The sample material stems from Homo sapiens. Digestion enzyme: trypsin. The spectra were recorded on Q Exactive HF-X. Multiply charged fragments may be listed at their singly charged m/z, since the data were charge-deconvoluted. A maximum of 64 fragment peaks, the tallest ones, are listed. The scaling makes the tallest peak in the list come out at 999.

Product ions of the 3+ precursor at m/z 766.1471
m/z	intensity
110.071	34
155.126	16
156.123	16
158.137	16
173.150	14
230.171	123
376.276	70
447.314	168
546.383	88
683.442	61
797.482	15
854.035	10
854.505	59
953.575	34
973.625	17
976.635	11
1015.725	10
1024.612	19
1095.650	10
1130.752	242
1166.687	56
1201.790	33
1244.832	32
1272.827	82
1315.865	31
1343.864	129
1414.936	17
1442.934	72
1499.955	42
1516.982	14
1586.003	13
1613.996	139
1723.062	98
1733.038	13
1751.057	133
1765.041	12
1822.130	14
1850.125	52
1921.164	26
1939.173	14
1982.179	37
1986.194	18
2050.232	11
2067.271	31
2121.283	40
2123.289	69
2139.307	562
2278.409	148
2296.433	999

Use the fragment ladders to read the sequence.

The precursor ion at m/z 766.1471 carries charge 3+, so its neutral mass is 2295.419 Da.

y ladder from the C-terminus, baseline water + proton = 19.018:
y1 376.276: +357.258 = K(+229.16)
y2 447.314: +71.038 = A
y3 546.383: +99.069 = V
y4 683.442: +137.059 = H
y5 797.482: +114.040 = N
y6 854.505: +57.023 = G
y7 953.575: +99.070 = V
y8 1024.612: +71.037 = A
y9 1095.650: +71.038 = A
y10 1166.687: +71.037 = A
What remains between the final y ion and the whole peptide (MH+)? 1129.74 = a gap that this step does not resolve

b-ion ladder, read starting at the N-terminus, from a single proton (1.007):
b 1015.725: +1014.718 = a gap that this step does not resolve
b 1130.752: +115.027 = D
b 1201.790: +71.038 = A
b 1272.827: +71.037 = A
b 1343.864: +71.037 = A
b 1442.934: +99.070 = V
b 1499.955: +57.021 = G
b 1613.996: +114.041 = N
b 1751.057: +137.061 = H
b 1850.125: +99.068 = V
b 1921.164: +71.039 = A
End of the b ladder to MH+ - H2O: 357.25 = K(+229.16)

Combined: [1014.718 Da]DAAAVGNHVAK(tmt). These steps give only the mass of each gap.

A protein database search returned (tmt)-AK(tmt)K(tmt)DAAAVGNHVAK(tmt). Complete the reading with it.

1014.718 Da is (tmt)-AK(tmt)K(tmt), whose residues add up to 1014.716.
Calculated mass 2295.420 Da; observed 2295.419 Da.

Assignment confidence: firm, 99%
Marked peaks: 2296.433 = precursor | 1130.752 = b4 | 447.314 = y2 | 1613.996 = b10 | 1751.057 = b11 | 1343.864 = b7 | 230.171 = whole tag | 1723.062 = a11 | 546.383 = y3 | 1272.827 = b6 | 1442.934 = b8 | 376.276 = y1 | 683.442 = y4 | 854.505 = y6 | 1166.687 = y10 | 1850.125 = b12 | 1499.955 = b9 | 953.575 = y7 | 110.071 = immonium H | 1201.790 = b5 | 1244.832 = a6 | 1315.865 = a7 | 1921.164 = b13 | 1024.612 = y8 | 1414.936 = a8 | 797.482 = y5 | 1822.130 = a12 | 1733.038 = b11-H2O | 1586.003 = a10 | 1095.650 = y9 | 1015.725 = b3